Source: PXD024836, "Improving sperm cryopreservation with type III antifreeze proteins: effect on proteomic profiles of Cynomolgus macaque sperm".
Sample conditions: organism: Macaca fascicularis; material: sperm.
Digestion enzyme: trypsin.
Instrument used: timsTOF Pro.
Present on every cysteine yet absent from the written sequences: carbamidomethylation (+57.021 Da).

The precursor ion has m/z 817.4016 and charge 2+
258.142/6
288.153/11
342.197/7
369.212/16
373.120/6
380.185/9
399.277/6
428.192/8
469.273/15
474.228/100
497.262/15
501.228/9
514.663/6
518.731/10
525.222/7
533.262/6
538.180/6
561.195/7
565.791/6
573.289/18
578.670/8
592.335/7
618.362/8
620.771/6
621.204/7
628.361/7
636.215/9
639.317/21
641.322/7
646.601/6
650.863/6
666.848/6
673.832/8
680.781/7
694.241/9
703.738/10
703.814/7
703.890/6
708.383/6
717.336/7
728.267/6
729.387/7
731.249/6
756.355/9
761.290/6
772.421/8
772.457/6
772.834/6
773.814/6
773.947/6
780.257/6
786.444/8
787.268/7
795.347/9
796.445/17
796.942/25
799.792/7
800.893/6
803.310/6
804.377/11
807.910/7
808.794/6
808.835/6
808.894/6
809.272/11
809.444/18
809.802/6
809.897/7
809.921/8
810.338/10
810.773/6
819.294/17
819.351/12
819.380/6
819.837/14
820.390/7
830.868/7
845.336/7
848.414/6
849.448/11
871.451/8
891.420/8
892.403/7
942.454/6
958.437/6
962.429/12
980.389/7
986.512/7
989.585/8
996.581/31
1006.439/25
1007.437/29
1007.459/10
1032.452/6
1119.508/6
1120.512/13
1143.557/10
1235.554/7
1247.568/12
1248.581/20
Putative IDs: {"SLSVQIDSGSSVPSDR": "99%"}
PTMs: none
Molecular formula: C66H112N20O28
Error: -4.2 ppm
Share of listed intensity explained: 28%
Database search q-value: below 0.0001
Residues the ladder does not order: S1-L2, G9-S11, P13-R16
What each peak is: 474.228 -> y4, 573.289 -> y5, 804.377 -> y8, 891.420 -> y9, 1006.439 -> y10, 1119.508 -> y11, 1247.568 -> y12, 673.832 -> y13^2, 717.336 -> y14^2, 288.153 -> b3, 628.361 -> b6, 369.212 -> b4-H2O, 497.262 -> b5-H2O, 1143.557 -> b12-NH3, 808.894 -> precursor-NH3^2, 1007.437 -> y10 iso1